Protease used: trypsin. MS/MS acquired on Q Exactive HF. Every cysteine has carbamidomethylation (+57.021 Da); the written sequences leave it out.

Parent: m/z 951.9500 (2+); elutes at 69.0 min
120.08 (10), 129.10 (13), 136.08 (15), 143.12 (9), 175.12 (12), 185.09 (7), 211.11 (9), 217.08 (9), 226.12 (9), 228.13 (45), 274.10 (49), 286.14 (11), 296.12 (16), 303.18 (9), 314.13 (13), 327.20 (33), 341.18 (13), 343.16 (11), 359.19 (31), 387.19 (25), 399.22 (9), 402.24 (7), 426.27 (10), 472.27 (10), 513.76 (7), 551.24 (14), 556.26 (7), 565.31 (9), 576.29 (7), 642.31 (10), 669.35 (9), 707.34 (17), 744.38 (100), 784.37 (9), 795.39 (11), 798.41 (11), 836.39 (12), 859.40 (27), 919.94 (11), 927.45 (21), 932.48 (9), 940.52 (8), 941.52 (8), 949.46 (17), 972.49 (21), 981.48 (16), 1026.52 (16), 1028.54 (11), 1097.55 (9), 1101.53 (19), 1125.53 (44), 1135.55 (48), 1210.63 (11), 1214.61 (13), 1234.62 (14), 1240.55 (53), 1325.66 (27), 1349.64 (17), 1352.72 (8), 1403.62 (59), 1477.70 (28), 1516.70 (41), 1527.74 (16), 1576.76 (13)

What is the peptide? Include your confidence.
TDGILYDGSWTEYVQR
Reliability: 0.99

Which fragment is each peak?
ion	m/z
imm(Y)	136.08
y1	175.12
b2	217.08
b3	274.10
int DGI	286.14
y2	303.18
a4	359.19
b4	387.19
int DGIL	399.22
y3	402.24
y4	565.31
y6	795.39
y7	981.48
y9	1125.53
y10	1240.55
y11	1403.62
y12	1516.70

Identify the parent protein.
3-mercaptopyruvate sulfurtransferase-like (LOC116288800, A0A6P8HFY5, Actinia tenebrosa), residues 268 to 283.

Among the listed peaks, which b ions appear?
b2, b3 and b4.